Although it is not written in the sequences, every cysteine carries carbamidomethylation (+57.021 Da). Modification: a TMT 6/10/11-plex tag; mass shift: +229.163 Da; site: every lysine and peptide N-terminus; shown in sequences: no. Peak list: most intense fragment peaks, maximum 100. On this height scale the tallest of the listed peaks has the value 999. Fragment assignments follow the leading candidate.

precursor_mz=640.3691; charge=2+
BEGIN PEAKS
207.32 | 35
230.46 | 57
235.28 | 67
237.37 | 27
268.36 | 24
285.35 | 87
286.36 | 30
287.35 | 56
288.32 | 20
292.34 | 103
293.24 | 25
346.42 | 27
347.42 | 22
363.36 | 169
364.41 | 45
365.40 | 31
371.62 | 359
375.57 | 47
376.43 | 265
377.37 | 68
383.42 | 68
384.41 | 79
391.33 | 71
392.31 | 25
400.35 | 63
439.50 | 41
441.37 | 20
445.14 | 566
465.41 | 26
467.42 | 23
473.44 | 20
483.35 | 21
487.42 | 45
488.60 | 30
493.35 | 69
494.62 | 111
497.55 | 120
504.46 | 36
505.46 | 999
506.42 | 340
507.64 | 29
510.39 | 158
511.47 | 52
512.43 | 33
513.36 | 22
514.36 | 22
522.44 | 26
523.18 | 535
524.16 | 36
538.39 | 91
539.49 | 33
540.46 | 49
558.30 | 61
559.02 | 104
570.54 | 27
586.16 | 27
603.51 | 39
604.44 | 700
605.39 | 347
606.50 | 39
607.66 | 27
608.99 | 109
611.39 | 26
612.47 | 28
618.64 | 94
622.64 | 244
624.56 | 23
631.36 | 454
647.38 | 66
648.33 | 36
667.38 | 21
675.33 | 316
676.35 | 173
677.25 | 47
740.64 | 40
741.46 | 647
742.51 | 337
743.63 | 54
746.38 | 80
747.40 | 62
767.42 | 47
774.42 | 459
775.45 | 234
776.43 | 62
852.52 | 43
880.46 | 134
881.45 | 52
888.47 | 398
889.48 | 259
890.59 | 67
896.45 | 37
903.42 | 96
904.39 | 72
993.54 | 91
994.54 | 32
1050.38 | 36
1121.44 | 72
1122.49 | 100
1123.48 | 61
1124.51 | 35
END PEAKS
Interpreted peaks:
376.43 → y1 +K
505.46 → y2 +E
604.44 → y3 +V
675.33 → y4 +A
774.42 → y5 +V
903.42 → y6 +E
487.42 → y2-18
631.36 → prec-18^2+
Interpretation: M(ox)EVAVEK (very strong, 99%)
PTMs: oxidation on M1 | Formula: C50[13C]8H100N10[15N]2O17S | Monoisotopic mass: 1278.7259 Da | Precursor error: -1.8 ppm | Share of listed intensity explained: 28% | Bond coverage: 6 of 6 | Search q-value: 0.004 | Source protein: Transcription intermediary factor 1-alpha (Trim24, Q64127) | Residues: 1-7 | Order not shown by the fragments: none

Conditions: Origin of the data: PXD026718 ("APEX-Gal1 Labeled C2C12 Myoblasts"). The sample derives from Mus musculus. The sample: strain: C2C12; material: myoblast cells; treatment: APEX-galectin-1 proximity labeling; extract: streptavidin enrichment of biotinylated proteins. Enzyme used for proteolysis: trypsin. Data were collected with CID fragmentation on Orbitrap Fusion. Low-resolution MS/MS; allow 0.5 m/z on fragment masses.